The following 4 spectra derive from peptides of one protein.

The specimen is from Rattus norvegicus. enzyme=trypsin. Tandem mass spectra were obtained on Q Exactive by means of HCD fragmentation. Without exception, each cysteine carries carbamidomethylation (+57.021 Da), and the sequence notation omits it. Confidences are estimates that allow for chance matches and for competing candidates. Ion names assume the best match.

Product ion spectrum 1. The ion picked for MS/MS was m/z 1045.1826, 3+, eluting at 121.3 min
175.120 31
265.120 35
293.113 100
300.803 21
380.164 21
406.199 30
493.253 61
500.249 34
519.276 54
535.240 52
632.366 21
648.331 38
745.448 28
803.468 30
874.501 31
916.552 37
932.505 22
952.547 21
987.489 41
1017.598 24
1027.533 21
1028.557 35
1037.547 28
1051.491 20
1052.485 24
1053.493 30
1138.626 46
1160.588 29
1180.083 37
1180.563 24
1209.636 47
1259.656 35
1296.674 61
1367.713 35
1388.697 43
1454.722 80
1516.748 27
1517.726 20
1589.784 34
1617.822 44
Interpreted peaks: [(519.276, "y4"), (632.366, "y5"), (745.448, "y6"), (874.501, "y7"), (1037.547, "y8"), (1209.636, "y10"), (1296.674, "y11"), (1367.713, "y12"), (1454.722, "y13"), (1617.822, "y14"), (987.489, "y17^2"), (293.113, "b2"), (406.199, "b3"), (535.240, "b4"), (648.331, "b5"), (1160.588, "b10"), (1259.656, "b11"), (1388.697, "b12"), (1516.748, "b13"), (265.120, "a2")]
Possible sequences:
- YELELKPTGEVEQYSASATYELLKEDK 0.99

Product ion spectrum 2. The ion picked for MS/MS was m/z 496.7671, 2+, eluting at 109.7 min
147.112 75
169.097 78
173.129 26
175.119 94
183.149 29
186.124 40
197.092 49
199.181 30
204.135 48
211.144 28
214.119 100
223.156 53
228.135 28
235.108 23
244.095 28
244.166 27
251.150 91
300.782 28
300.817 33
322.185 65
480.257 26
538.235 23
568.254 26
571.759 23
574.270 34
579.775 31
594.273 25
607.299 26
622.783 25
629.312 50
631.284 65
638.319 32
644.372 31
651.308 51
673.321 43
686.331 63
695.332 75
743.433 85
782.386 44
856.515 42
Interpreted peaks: [(175.119, "y1"), (322.185, "y2"), (568.254, "y4"), (782.386, "y6"), (211.144, "b2"), (183.149, "a2")]
Possible sequences:
- LPTIMDFR 0.95

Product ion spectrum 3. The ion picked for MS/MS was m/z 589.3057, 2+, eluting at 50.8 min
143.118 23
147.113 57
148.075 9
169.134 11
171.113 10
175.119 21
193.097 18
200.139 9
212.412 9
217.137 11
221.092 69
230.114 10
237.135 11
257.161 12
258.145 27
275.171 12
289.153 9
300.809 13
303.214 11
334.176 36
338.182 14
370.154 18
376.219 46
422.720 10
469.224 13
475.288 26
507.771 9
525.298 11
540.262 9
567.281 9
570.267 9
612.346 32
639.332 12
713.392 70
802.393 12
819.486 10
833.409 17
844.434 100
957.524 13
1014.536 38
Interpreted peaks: [(147.113, "y1"), (275.171, "y2"), (376.219, "y3"), (475.288, "y4"), (612.346, "y5"), (713.392, "y6"), (844.434, "y7"), (422.720, "y7^2"), (957.524, "y8"), (1014.536, "y9"), (507.771, "y9^2"), (221.092, "b2"), (334.176, "b3"), (802.393, "b7"), (257.161, "y2-18"), (258.145, "y2-17"), (193.097, "a2"), (143.118, "int(GI-28)"), (171.113, "int(GI)"), (230.114, "int(TQ)"), (237.135, "int(HV)"), (338.182, "int(THV)"), (370.154, "int(MTH)"), (469.224, "int(MTHV)")]
Possible sequences:
- YGIMTHVTQK 0.99

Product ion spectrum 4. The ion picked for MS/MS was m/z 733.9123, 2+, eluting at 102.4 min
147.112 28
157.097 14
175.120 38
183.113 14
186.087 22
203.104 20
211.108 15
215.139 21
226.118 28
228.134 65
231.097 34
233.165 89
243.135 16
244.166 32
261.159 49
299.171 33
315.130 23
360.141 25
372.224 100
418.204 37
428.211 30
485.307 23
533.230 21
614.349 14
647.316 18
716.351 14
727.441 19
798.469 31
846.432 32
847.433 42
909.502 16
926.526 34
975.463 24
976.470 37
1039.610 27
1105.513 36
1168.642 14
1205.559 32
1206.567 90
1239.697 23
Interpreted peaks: [(147.112, "y1"), (372.224, "y3"), (485.307, "y4"), (614.349, "y5"), (727.441, "y6"), (798.469, "y7"), (926.526, "y8"), (1039.610, "y9"), (1168.642, "y10"), (1239.697, "y11"), (228.134, "b2"), (299.171, "b3"), (428.211, "b4"), (909.502, "y8-17"), (211.108, "b2-17"), (315.130, "int(NAE)")]
Possible sequences:
- INAEIQALELPQK 0.99
Probable co-eluting peptide: FLTEELSLDQDR, 2+, precursor 733.36. Ions: y1 175.120, b2 261.159, y3 418.204, y4 533.230, y7 846.432, y10 1205.559

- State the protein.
  Apolipoprotein B-100 (Apob, Q7TMA5).